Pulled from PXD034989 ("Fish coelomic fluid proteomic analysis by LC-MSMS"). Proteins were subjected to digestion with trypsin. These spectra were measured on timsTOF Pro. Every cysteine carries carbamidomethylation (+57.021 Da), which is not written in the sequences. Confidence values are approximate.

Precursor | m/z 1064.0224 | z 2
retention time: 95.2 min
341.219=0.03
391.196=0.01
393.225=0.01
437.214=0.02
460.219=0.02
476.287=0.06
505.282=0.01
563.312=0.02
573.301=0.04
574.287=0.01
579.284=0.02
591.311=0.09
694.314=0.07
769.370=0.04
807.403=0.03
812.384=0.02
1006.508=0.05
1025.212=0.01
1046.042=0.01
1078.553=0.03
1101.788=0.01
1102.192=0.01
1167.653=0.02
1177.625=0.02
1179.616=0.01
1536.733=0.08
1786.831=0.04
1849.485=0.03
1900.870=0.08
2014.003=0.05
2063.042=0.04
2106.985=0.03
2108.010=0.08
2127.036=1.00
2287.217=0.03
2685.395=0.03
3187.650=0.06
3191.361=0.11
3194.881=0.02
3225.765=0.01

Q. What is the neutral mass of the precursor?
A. By the relation M = (m/z − 1.00728) × 2, M is 2126.030 Da.

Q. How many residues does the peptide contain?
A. Residues: 19.

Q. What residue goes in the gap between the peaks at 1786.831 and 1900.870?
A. That is a gap of 114.039, so it matches asparagine (N) (residue mass 114.043).

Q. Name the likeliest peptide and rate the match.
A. ILNYSPDM[+15.9949]VASLIDDAFAR (prob. 0.99)

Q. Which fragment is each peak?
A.
  393.225 y3
  579.284 y5
  694.314 y6
  807.403 y7
  1078.553 y10
  1177.625 y11
  1536.733 y14
  812.384 y15²⁺
  1786.831 y16
  1900.870 y17
  341.219 b3
  591.311 b5
  573.301 b5-H2O
  574.287 b5-NH3
  2127.036 parent
  391.196 internal LNY

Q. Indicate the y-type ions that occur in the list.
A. y3, y5, y6, y7, y10, y11, y14, y15, y16 and y17.

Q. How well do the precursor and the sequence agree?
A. A theoretical m/z of 1064.0250 puts the error at -2.4 ppm.